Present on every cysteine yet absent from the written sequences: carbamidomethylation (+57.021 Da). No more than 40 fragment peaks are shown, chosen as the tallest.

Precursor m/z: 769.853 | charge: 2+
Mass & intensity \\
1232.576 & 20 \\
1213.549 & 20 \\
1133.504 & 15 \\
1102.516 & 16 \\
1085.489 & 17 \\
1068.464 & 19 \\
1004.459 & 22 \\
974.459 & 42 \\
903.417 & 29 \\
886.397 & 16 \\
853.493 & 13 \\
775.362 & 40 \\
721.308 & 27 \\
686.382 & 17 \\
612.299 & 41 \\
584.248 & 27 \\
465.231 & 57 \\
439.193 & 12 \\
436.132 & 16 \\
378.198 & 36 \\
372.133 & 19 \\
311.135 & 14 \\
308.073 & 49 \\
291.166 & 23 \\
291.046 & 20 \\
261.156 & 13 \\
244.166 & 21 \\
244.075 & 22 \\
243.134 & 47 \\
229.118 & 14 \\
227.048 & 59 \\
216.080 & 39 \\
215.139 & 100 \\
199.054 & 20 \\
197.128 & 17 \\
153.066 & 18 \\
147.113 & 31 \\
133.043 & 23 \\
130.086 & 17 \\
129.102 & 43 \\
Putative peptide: EIVETM(ox)VHCYNK, 99%
Modified residues: oxidation on M6 | Chemical formula: C65H103N17O22S2 | Explained intensity: 39% | Bonds covered: 6 of 11 | Observed mass: 1537.691 Da
Ions assigned: a2 215.139; b2 243.134; y1-18 129.102; y1 147.113; y7-64 903.417; y4 584.248; y5 721.308; imm(C(cam)) 133.043; y8-64 1004.459; y10-64 1232.576; y8 1068.464; y1-17 130.086; y9-64 1133.504; y2 261.156

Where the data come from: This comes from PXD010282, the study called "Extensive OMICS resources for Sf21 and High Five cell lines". Species in the dataset: Spodoptera frugiperda and Trichoplusia ni. Recorded for this sample: strain: Sf21; material: cells; extract: tryptic peptides, high pH reversed-phase prefractionated; method: MaxQuant Andromeda peak list, HCD FTMS. The protein sample was treated with trypsin for digestion. Processing: isotope clusters collapsed and converted to charge 1; other peaks left as measured.